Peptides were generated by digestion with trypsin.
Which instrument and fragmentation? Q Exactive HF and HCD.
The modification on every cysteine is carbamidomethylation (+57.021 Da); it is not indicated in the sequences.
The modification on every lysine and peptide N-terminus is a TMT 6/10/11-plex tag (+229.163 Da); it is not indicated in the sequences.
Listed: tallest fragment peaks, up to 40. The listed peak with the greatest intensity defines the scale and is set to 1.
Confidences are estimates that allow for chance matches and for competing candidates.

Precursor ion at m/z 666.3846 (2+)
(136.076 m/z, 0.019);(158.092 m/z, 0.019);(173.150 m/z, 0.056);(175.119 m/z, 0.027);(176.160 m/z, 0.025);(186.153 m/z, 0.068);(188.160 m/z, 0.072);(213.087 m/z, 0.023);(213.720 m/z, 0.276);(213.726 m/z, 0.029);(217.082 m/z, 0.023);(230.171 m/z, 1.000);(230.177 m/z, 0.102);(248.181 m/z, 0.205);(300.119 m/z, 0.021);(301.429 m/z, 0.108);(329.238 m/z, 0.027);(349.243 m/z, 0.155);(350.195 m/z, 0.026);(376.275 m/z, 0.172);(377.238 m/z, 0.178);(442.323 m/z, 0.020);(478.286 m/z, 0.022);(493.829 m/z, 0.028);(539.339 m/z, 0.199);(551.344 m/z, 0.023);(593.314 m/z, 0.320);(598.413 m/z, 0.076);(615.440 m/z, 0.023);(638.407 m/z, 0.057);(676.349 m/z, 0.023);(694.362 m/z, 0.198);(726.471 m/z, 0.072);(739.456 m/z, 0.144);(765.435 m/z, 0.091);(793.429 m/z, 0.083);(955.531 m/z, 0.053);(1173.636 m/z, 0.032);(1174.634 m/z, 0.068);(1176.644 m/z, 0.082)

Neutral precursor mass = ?
From (m/z − 1.00728) × 2 we get 1330.755 Da.

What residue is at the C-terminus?
K, lysine.

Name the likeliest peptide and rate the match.
FTDTVYK (confidence 0.99)

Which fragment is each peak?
{"136.076": "immonium Y", "230.171": "whole tag", "349.243": "a1", "376.275": "y1", "377.238": "b1", "478.286": "b2", "539.339": "y2", "593.314": "b3", "638.407": "y3", "676.349": "b4-H2O", "694.362": "b4", "739.456": "y4", "765.435": "a5", "793.429": "b5", "955.531": "y6"}

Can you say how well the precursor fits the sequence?
The error is +0.6 ppm, given a calculated m/z of 666.3842.